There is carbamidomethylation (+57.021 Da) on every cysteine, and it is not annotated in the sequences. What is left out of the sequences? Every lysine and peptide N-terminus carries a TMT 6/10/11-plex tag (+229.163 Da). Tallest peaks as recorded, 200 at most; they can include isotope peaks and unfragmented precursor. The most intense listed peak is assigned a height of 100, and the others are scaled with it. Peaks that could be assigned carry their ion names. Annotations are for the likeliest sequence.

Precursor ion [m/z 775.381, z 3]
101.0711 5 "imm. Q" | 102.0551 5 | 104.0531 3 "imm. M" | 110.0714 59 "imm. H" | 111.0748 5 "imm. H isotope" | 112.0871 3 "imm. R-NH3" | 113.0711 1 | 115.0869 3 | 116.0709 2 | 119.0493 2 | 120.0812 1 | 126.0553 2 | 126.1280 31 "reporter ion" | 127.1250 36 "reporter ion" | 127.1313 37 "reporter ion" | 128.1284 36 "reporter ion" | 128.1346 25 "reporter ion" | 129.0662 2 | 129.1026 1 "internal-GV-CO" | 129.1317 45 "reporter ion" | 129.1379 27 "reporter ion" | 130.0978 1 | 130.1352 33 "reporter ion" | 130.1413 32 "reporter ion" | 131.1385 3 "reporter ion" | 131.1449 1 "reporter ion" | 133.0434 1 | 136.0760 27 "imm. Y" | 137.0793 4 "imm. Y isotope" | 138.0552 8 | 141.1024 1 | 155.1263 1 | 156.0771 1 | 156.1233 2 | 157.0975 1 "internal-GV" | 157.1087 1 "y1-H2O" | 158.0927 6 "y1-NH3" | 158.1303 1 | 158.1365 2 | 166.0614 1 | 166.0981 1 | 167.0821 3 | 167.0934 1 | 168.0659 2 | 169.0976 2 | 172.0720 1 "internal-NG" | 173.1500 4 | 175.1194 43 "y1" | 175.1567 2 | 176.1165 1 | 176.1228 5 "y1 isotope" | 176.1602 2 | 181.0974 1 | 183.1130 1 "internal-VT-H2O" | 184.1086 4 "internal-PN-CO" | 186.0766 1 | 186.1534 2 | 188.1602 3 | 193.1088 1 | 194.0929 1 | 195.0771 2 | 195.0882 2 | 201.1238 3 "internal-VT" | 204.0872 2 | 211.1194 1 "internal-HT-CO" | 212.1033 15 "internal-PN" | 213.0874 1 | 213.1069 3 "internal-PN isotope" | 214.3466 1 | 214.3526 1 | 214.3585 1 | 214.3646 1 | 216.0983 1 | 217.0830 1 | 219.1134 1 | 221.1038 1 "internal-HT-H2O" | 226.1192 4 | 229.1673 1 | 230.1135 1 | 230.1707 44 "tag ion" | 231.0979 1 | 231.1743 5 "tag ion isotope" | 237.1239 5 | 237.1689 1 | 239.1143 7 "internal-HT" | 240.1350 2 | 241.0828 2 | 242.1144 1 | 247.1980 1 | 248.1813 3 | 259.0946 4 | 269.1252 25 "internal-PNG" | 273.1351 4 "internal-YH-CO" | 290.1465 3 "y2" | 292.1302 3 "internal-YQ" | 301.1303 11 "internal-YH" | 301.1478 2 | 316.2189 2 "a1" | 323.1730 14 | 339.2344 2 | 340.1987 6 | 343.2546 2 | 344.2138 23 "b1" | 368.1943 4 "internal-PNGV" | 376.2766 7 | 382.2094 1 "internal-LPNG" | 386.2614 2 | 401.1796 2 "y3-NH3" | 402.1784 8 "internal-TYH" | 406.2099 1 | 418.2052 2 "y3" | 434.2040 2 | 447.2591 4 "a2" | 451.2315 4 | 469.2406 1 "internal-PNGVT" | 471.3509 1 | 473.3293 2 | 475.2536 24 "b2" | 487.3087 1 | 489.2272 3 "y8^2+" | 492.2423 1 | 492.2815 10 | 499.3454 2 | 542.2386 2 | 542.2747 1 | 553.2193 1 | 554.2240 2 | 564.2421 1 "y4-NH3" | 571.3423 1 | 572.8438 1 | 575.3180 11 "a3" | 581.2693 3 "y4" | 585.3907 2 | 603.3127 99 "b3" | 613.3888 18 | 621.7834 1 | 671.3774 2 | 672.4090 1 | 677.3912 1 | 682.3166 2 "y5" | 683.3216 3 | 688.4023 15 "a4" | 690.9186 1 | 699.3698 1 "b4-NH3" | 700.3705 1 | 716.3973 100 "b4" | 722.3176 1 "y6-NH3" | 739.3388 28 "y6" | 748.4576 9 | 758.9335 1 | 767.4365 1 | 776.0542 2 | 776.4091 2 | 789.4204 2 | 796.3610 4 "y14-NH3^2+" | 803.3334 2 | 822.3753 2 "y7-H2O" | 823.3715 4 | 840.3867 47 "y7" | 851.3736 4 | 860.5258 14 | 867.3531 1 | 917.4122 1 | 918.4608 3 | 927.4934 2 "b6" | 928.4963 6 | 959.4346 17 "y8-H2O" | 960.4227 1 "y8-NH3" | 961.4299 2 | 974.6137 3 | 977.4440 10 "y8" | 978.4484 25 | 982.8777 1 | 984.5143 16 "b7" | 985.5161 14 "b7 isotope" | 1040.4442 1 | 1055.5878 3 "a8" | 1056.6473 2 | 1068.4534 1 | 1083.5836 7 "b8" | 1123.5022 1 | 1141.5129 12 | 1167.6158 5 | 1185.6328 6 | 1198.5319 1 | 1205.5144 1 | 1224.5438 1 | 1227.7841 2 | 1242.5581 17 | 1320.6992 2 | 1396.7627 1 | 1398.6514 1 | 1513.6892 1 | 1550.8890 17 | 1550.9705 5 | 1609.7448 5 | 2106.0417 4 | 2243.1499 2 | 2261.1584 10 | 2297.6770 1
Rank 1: NMQLPNGVTYHTGTYQDR - almost certain, 99%
Modified residues: only the fixed ones | Molecular formula: C97[13C]4H155N28[15N]O32S | Calculated monoisotopic mass: 2323.1218 Da | Share of listed intensity explained: 73% | Cleavages seen: 15 of 17 | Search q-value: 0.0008 | From protein: Mediator of RNA polymerase II transcription subunit 30 (MED30, Q96HR3) | Species: Homo sapiens | Neutral mass: 2323.121 Da | Stretches of unproven order: P5-N6, T9-Y10

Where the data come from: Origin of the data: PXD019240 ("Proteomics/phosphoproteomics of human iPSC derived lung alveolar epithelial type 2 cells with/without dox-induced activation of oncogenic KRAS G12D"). Sample source (organism): Homo sapiens. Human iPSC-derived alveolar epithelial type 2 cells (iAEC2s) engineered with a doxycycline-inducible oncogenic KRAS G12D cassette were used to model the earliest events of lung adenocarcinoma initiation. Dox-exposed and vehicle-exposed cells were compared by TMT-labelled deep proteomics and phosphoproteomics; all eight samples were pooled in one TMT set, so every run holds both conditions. The proteins had been digested by trypsin. The measurements were made on Q Exactive HF-X. Where isotope peaks gave a fragment's charge, it was converted to its singly charged m/z.